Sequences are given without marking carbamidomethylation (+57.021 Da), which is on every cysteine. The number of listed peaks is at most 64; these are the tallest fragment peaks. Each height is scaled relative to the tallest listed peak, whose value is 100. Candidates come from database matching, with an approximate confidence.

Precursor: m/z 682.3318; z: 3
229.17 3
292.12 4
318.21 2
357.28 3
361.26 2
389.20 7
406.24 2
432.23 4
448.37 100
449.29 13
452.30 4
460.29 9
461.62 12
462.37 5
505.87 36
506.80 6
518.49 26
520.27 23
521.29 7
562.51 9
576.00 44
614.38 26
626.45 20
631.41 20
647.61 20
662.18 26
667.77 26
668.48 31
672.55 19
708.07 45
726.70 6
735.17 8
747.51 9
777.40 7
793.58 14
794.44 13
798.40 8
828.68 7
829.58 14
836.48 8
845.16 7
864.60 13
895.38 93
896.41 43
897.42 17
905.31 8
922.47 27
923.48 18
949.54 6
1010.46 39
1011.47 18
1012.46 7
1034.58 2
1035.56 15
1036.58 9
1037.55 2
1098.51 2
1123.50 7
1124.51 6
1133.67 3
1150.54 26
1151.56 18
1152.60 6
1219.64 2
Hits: {"FGIAAK[Carbamyl]YQIDPDACFSAK": "90%"}
Modifications: carbamylation on K6; Formula: C92H137N23O28S; Calculated monoisotopic mass: 2043.9724 Da; Error: +0.6 ppm; Matched intensity: 70%; Cleavages seen: 11 of 17; From protein: Non-selective voltage-gated ion channel VDAC1 (VDAC1, P21796); Measured neutral mass: 2043.974 Da
Peak labels:
b3 318.21
a4 361.26
b4 389.20
a5 432.23
y8^2 448.37
y4 452.30
b5 460.29
b8^2 461.62
y9^2 505.87
b9^2 518.49
y10^2 562.51
b10^2 576.00
b6-NH3 or y16^3 614.38
y11^2 626.45
b6 631.41
y12^2 708.07
b7-NH3 777.40
y13^2 793.58
y7 798.40
y15^2 864.60
y8 895.38
y8+i 896.41
b8 922.47
b8+i 923.48
y17^2 949.54
y9 1010.46
y9+i 1011.47
b9 1035.56
b9+i 1036.58
y10 1123.50
y10+i 1124.51
b10 1150.54
b10+i 1151.56

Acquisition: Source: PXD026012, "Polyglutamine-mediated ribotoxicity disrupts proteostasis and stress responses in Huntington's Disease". The study's record names Homo sapiens and Mus musculus. Experimental condition: method: CID, ion trap MS/MS peak list (MaxQuant). The protease used was trypsin. The fragment scans are low resolution (about ±0.5 m/z).